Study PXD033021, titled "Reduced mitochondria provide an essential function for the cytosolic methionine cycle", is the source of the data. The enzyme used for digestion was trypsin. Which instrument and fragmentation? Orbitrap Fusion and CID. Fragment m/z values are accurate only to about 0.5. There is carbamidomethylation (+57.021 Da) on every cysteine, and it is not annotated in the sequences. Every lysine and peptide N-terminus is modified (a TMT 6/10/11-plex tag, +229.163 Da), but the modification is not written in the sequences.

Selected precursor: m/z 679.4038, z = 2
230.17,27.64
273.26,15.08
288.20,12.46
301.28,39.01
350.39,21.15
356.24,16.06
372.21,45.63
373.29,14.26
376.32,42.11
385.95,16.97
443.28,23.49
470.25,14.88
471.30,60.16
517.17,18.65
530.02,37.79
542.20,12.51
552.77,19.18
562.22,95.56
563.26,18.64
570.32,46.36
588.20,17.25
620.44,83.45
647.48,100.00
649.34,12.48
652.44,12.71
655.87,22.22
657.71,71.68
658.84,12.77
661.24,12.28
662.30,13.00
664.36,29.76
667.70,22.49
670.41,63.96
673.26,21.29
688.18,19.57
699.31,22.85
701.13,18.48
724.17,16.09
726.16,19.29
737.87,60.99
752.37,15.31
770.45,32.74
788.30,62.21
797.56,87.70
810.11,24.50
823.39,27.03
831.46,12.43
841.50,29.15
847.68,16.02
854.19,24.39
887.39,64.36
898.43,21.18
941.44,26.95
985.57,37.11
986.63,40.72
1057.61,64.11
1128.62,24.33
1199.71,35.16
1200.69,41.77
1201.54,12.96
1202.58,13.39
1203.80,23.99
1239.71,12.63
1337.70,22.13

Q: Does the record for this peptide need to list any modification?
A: No.

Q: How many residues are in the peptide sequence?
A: Residue count: 12.

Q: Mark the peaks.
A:
- y5, 517.17
- y6 +A, 588.20
- y8 +SL, 788.30
- y9 +V, 887.39
- y10 +V, 986.63
- y11 +A, 1057.61
- b1 +A, 301.28
- b2 +A, 372.21
- b3 +V, 471.30
- b4 +V, 570.32
- b6 +SL, 770.45
- b7 +A, 841.50
- b8 +G, 898.43
- b9 +S, 985.57
- y3-NH3, 356.24
- b6-H2O, 752.37
- a1, 273.26
- a3, 443.28
- prec-H2O++, 670.41

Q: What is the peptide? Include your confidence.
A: AAVVSLAGSPTR
Certainty: near certain

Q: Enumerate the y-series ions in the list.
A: y5, y6, y8, y9, y10 and y11.